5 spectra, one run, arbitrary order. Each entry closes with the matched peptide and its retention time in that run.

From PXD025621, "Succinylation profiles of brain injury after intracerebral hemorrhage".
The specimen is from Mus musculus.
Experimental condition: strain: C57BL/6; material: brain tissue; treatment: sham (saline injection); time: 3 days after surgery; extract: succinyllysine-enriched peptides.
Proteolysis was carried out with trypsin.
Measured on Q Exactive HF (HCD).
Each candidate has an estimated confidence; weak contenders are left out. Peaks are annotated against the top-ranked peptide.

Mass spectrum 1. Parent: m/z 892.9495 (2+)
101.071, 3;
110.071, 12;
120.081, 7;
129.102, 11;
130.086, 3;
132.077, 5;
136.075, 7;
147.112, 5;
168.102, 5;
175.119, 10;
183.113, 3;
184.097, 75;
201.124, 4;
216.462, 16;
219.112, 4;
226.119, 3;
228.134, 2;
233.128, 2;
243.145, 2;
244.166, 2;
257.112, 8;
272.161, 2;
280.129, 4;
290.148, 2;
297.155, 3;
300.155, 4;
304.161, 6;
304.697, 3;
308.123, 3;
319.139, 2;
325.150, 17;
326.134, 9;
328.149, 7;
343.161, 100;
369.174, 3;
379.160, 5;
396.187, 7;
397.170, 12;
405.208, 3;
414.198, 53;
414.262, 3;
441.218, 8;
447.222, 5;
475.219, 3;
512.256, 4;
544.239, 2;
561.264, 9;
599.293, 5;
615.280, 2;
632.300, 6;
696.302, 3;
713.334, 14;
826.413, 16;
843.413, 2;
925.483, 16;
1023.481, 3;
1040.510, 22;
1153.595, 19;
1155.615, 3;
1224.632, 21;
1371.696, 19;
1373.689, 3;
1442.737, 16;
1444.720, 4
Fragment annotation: 175.119 (y1 +R); 304.161 (y2 +E); 441.218 (y3 +H); 512.256 (y4 +A); 599.293 (y5 +S); 713.334 (y6 +N); 826.413 (y7 +I); 925.483 (y8 +V); 1040.510 (y9 +D); 1153.595 (y10 +L); 1224.632 (y11 +A); 1371.696 (y12 +F); 1442.737 (y13 +A); 343.161 (b2 +NK(+100.02)); 414.198 (b3 +A); 561.264 (b4 +F); 632.300 (b5 +A); 696.302 (y6-NH3); 1023.481 (y9-NH3); 325.150 (b2-H2O); 326.134 (b2-NH3); 396.187 (b3-H2O); 397.170 (b3-NH3); 544.239 (b4-NH3); 615.280 (b5-NH3); 219.112 (internal AF); 228.134 (internal IN); 272.161 (internal K(+100.02)A-CO); 290.148 (internal AFA); 300.155 (internal K(+100.02)A); 447.222 (internal K(+100.02)AF); 110.071 (immonium H); 120.081 (immonium F)
Possible sequences: {"NK(+100.02)AFALDVINSAHER": 0.99}
RT: 30.6 min

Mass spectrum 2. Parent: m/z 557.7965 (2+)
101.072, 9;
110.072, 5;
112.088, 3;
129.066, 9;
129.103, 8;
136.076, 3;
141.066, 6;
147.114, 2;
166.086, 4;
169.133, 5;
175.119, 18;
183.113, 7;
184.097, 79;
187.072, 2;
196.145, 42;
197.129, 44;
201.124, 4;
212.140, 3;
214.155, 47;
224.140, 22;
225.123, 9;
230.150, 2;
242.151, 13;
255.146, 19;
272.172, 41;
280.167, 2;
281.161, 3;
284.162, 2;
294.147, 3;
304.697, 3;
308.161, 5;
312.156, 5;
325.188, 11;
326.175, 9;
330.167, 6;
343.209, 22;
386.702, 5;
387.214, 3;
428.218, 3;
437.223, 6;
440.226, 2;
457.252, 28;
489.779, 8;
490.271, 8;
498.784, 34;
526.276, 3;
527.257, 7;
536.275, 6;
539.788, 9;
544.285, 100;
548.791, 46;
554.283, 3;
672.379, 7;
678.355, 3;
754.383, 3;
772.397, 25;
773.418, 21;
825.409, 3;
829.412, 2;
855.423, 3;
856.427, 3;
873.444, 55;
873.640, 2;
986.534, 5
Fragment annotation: 175.119 (y1 +R); 272.172 (y2 +P); 343.209 (y3 +A); 457.252 (y4 +N); 544.285 (y5 +S); 873.444 (y7 +TK(+100.02)); 437.223 (y7²⁺); 986.534 (y8 +L); 242.151 (b2 +QL); 386.702 (b6²⁺); 255.146 (y2-NH3); 440.226 (y4-NH3); 526.276 (y5-H2O); 527.257 (y5-NH3); 855.423 (y7-H2O); 856.427 (y7-NH3); 428.218 (y7-H2O²⁺); 224.140 (b2-H2O); 225.123 (b2-NH3); 325.188 (b3-H2O); 326.175 (b3-NH3); 554.283 (b4-NH3); 754.383 (b6-H2O); 825.409 (b7-H2O); 101.072 (a1); 214.155 (a2); 548.791 (prec-H2O²⁺); 312.156 (internal TK(+100.02)-H2O); 330.167 (internal TK(+100.02)); 112.088 (immonium R-NH3)
Possible sequences: {"QLTK(+100.02)SNAPR": 0.99}
RT: 6.1 min

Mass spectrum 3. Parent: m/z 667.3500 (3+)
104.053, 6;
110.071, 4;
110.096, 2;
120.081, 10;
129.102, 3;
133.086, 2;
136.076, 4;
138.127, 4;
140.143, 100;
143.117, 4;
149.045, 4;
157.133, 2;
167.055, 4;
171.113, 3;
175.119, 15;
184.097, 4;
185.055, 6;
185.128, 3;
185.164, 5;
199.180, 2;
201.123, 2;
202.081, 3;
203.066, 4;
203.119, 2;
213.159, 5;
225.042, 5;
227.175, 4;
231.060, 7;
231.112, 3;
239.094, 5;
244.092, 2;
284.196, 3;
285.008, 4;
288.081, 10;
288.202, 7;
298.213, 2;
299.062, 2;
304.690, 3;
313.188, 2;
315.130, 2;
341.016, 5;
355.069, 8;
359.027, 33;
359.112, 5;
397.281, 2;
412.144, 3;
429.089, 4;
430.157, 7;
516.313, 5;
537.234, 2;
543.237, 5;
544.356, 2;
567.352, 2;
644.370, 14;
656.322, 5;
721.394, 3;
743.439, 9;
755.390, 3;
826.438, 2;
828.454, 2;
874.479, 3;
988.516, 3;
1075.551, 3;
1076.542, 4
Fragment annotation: 175.119 (y1 +R); 288.202 (y2 +I); 516.313 (y3 +K(+100.02)); 644.370 (y4 +Q); 743.439 (y5 +V); 874.479 (y6 +M); 988.516 (y7 +N); 1075.551 (y8 +S); 231.060 (b2 +DD); 288.081 (b3 +G); 430.157 (b5 +AA); 543.237 (b6 +I); 656.322 (b7 +L); 755.390 (b8 +V); 412.144 (b5-H2O); 203.066 (a2); 244.092 (internal DGA); 284.196 (internal LVA); 298.213 (internal AIL); 313.188 (internal GAAI); 315.130 (internal DGAA); 397.281 (internal AILV); 104.053 (immonium M)
Possible sequences: {"DDGAAILVAVSNMVQK(+100.02)IR": 0.90}
RT: 58.5 min

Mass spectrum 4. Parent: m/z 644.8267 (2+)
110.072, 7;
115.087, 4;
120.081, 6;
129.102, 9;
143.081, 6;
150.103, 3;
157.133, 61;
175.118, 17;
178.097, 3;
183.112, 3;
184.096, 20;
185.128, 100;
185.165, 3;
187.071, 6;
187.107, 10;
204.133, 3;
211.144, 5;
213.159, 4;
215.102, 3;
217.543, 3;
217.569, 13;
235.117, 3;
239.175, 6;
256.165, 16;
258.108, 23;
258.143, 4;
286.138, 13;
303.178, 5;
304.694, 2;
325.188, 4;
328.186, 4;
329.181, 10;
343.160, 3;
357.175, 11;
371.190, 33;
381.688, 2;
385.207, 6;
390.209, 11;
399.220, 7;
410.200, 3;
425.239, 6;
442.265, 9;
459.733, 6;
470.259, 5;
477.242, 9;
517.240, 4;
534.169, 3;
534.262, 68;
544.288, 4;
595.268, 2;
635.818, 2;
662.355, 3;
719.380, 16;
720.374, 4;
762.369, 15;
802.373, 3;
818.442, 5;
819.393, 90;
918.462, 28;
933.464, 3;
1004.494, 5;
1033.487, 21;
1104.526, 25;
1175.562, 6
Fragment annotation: 175.118 (y1 +R); 303.178 (y2 +Q); 390.209 (y3 +S); 477.242 (y4 +S); 534.262 (y5 +G); 762.369 (y6 +K(+100.02)); 381.688 (y6²⁺); 819.393 (y7 +G); 410.200 (y7²⁺); 918.462 (y8 +V); 459.733 (y8²⁺); 1033.487 (y9 +D); 1104.526 (y10 +A); 1175.562 (y11 +A); 185.128 (b2 +LA); 256.165 (b3 +A); 371.190 (b4 +D); 470.259 (b5 +V); 802.373 (y7-NH3); 157.133 (a2); 442.265 (a5); 635.818 (prec-H2O²⁺); 115.087 (internal AA-CO); 143.081 (internal AA); 187.071 (internal AD); 187.107 (internal DV-CO); 215.102 (internal DV); 258.108 (internal AAD); 258.143 (internal GK(+100.02)-CO); 286.138 (internal GK(+100.02)); 343.160 (internal GK(+100.02)G); 357.175 (internal AADV); 385.207 (internal VGK(+100.02))
Possible sequences: {"LAADVGK(+100.02)GSSQR": 0.99}
RT: 8.2 min

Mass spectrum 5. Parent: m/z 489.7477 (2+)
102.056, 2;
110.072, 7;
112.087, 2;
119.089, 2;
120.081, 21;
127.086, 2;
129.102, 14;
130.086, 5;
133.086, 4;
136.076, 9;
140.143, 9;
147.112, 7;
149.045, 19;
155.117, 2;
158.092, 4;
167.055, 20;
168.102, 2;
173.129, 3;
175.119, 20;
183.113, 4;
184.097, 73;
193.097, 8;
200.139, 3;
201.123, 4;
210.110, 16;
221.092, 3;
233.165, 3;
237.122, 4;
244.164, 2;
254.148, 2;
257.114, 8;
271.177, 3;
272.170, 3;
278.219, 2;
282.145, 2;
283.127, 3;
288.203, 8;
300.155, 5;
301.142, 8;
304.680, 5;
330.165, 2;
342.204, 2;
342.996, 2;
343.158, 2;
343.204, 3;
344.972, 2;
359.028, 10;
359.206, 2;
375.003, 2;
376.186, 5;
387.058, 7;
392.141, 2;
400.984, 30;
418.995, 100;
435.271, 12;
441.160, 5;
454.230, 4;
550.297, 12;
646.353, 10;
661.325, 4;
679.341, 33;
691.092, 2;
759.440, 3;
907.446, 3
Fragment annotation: 175.119 (y1 +R); 288.203 (y2 +L); 435.271 (y3 +F); 550.297 (y4 +D); 679.341 (y5 +E); 907.446 (y6 +K(+100.02)); 454.230 (y6²⁺); 300.155 (b2 +AK(+100.02)); 158.092 (y1-NH3); 271.177 (y2-NH3); 661.325 (y5-H2O); 282.145 (b2-H2O); 283.127 (b2-NH3); 376.186 (internal DFL); 102.056 (immonium E); 112.087 (immonium R-NH3); 120.081 (immonium F)
Possible sequences: {"AK(+100.02)EDFLR": 0.99}
RT: 17.4 min